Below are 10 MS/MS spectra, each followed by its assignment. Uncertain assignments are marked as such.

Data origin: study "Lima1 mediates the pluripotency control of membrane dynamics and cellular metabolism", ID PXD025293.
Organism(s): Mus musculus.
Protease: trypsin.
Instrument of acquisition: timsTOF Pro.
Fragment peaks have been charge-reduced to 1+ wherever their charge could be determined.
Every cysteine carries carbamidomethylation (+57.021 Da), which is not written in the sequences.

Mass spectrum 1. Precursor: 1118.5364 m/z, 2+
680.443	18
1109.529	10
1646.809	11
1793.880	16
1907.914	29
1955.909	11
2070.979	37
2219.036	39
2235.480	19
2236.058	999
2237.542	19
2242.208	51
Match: NYQFDFLRPQHSLFNYF [probable, 85%] / another sequence or form [unlikely, 15%]
Precursor neutral mass: 2235.058 Da
Order not fixed by the main ion series: N1-L13
Peak identities:
1109.529  parent-H2O²⁺
1646.809  b13
1793.880  b14
1907.914  b15
2070.979  b16
2236.058  parent

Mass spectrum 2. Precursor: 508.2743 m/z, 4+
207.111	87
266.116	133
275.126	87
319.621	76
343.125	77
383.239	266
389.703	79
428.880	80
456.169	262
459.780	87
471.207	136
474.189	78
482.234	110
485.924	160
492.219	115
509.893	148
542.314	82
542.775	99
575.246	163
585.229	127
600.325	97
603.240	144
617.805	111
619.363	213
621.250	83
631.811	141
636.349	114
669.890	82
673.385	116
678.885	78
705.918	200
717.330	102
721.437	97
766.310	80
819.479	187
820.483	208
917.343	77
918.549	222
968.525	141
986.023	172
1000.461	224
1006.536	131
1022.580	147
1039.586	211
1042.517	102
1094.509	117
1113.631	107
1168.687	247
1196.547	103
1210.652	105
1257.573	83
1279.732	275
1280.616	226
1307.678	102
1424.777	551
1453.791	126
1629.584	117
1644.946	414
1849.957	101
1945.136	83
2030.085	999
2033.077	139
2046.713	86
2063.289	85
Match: ST[Dehydrated]SESFIQHIVSLVHHVK [unlikely, 10%] / STS[Dehydrated]ESFIQHIVSLVHHVK [unlikely, 5%] / S[Dehydrated]TSESFIQHIVSLVHHVK [unlikely, 5%] / STSES[Dehydrated]FIQHIVSLVHHVK [unlikely, 5%] / another sequence or form [likely, 75%]
Precursor neutral mass: 2029.068 Da
Peak identities under the best match:
383.239  y3
456.169  b5-H2O
459.780  y8²⁺
474.189  b5
603.240  b6-H2O
619.363  y5
621.250  b6
819.479  y7
918.549  y8
1094.509  b10-H2O
1168.687  y10
1279.732  y11-NH3
1280.616  b12-H2O
2030.085  parent

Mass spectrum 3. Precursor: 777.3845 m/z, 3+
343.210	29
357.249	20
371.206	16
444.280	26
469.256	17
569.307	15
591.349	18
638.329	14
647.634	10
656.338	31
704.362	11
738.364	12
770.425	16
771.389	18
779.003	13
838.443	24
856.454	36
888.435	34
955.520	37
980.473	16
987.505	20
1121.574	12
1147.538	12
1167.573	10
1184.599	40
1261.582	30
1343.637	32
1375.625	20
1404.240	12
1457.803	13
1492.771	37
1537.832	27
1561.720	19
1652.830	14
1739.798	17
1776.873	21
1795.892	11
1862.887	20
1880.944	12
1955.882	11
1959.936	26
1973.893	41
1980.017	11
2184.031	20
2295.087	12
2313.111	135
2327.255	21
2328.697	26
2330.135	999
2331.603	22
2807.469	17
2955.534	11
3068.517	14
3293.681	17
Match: no peptide assigned
Precursor neutral mass: 2329.132 Da

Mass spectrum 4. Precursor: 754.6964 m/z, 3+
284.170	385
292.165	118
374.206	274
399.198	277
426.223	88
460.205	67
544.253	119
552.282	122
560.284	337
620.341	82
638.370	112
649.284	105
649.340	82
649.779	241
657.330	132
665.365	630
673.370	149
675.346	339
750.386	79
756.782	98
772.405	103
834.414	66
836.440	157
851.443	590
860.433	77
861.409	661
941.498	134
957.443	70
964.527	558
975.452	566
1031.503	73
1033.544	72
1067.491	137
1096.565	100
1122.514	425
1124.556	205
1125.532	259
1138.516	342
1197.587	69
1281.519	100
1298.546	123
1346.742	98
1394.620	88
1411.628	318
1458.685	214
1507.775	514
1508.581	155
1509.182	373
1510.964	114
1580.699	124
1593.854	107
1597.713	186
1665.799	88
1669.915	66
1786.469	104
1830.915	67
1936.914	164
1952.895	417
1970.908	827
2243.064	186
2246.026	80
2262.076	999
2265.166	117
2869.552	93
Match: KYPYLWLCYNGEIYN[Deamidated]HK [confident, 99%]
Precursor neutral mass: 2261.067 Da
Order not fixed by the main ion series: P3-Y4, I13-Y14, H16-K17
Peak identities:
284.170  y2
292.165  b2
374.206  internal PYL
399.198  y3
426.223  b6²⁺
544.253  y4-H2O
552.282  b4
560.284  internal PYLW
649.779  y10²⁺
665.365  b5
673.370  internal PYLWL
675.346  y5
834.414  b6-NH3
851.443  b6
861.409  y7
957.443  y8-H2O
964.527  b7
975.452  y8
1067.491  y16²⁺
1096.565  a8
1124.556  b8
1138.516  y9
1281.519  y10-NH3
1298.546  y10
1411.628  y11
1458.685  b11
1597.713  y12
1952.895  y15-H2O
1970.908  y15
2262.076  parent

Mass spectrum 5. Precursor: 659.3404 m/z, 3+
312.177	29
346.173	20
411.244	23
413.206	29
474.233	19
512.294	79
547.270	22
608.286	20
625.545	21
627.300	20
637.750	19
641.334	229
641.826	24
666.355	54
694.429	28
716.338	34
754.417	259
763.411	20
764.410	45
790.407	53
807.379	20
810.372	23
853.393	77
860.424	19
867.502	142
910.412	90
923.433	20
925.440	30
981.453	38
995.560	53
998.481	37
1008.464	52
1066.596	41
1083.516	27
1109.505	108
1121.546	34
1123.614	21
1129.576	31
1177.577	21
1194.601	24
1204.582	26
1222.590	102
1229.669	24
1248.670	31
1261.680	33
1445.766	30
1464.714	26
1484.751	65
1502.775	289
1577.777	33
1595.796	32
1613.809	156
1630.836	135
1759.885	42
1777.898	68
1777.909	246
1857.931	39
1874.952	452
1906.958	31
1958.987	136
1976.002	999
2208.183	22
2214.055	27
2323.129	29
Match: TPFQGQGHGAQLLETVHR [confident, 99%]
Precursor neutral mass: 1974.999 Da
Order not fixed by the main ion series: Q6-G7, H17-R18
Peak identities:
312.177  y2
346.173  b3
411.244  y3
474.233  b4
512.294  y4
641.334  y5
716.338  b7
754.417  y6
853.393  b8
867.502  y7
910.412  b9
981.453  b10
995.560  y8
1066.596  y9
1109.505  b11
1123.614  y10
1194.601  a12
1204.582  b12-H2O
1222.590  b12
1445.766  y13
1464.714  b14
1502.775  y14
1613.809  y15-NH3
1630.836  y15
1759.885  y16-H2O
1777.909  y16
1857.931  y17-NH3
1874.952  y17
1976.002  parent

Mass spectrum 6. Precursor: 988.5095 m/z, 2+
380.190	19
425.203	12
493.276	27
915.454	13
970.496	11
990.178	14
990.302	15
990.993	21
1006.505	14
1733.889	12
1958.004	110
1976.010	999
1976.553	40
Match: EIHLW[Oxidation]FKPEELIDYK [possible, 40%] / another sequence or form [possible, 60%]
Precursor neutral mass: 1975.004 Da
Peak identities:
380.190  b3
425.203  y3
493.276  b4
915.454  b14²⁺
970.496  b7
1006.505  y8
1733.889  y13
1976.010  parent

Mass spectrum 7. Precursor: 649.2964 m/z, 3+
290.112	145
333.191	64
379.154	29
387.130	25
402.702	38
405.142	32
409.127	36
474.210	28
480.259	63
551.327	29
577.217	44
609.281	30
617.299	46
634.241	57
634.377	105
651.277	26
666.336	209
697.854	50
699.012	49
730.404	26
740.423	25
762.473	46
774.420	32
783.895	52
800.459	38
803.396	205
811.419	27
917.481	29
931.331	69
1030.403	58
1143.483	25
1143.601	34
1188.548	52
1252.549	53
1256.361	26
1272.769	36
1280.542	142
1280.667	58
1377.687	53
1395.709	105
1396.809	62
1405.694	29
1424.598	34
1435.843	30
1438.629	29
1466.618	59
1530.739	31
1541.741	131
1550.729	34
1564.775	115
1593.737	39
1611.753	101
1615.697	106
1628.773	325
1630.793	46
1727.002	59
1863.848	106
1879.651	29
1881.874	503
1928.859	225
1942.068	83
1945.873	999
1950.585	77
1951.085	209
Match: N[Ammonia-loss]GYSM[Oxidation]NHQVIHWFWK [likely, 70%] / another sequence or form [unlikely, 30%]
Precursor neutral mass: 1944.867 Da
Peak identities:
290.112  a3
333.191  y2
387.130  b4-H2O
405.142  b4
480.259  y3
666.336  y4
697.854  y10²⁺
803.396  y5
931.331  b8
1030.403  b9
1143.483  b10
1143.601  y8
1252.549  a11
1280.542  b11
1280.667  y9
1377.687  y10-NH3
1438.629  a12
1466.618  b12
1541.741  y11
1564.775  y12-CH4SO
1611.753  y12-NH3
1628.773  y12
1945.873  parent

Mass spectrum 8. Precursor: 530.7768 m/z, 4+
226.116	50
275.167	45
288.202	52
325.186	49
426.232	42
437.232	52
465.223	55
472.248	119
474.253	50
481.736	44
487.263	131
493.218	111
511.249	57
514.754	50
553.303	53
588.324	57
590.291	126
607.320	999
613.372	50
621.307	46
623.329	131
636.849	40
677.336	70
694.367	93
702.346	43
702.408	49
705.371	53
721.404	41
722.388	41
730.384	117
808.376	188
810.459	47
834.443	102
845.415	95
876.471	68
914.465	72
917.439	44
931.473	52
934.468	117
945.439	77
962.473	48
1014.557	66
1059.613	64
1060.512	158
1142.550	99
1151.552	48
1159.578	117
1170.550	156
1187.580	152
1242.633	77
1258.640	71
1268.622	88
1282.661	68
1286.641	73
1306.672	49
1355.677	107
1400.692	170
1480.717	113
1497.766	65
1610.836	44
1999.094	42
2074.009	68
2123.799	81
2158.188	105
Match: WSVHIAMHPQVNIYSVT[Dehydrated]R [unlikely, 25%] / WSVHIAMHPQVNIYS[Dehydrated]VTR [unlikely, 15%] / another sequence or form [possible, 60%]
Precursor neutral mass: 2119.078 Da
Peak identities under the best match:
325.186  internal PQV
481.736  b8²⁺
590.291  y5-NH3
607.320  y5
623.329  b5
694.367  b6
834.443  y7
934.468  a8
962.473  b8
1159.578  a10
1170.550  b10-NH3
1187.580  b10
1286.641  b11
1400.692  b12
1497.766  y13
1610.836  y14

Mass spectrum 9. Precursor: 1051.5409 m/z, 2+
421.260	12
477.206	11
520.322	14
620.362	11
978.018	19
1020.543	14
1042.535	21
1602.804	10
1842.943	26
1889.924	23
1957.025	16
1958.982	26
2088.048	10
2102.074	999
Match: LVAHVSWELQHYHQLLE [probable, 90%]
Precursor neutral mass: 2101.067 Da
Order not fixed by the main ion series: L1-V2, A3-H4, S6-L16
Peak identities:
421.260  b4
520.322  b5
978.018  b16²⁺
1042.535  parent-H2O²⁺
1889.924  y15
2102.074  parent

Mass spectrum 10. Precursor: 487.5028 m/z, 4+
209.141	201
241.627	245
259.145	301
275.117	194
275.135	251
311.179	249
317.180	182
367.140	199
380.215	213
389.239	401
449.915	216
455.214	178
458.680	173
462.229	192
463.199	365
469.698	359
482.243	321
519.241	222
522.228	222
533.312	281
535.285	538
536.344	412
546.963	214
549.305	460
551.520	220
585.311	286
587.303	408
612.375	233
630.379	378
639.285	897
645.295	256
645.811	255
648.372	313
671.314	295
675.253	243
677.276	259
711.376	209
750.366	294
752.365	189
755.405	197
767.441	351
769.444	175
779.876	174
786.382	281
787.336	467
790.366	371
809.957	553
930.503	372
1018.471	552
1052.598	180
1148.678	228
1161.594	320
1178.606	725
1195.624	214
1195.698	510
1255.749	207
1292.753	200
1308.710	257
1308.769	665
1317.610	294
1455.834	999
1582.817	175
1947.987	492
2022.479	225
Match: HVSWELQHYHQLLEK [probable, 85%] / another sequence or form [unlikely, 15%]
Precursor neutral mass: 1945.982 Da
Order not fixed by the main ion series: H1-E5, Q7-H8, Q11-L12, L13-K15
Peak identities:
209.141  a2
389.239  y3
612.375  y5-H2O
630.379  y5
639.285  b5
752.365  b6
767.441  y6
779.876  b12²⁺
930.503  y7
1178.606  y9-NH3
1195.624  y9
1308.710  y10
1317.610  b10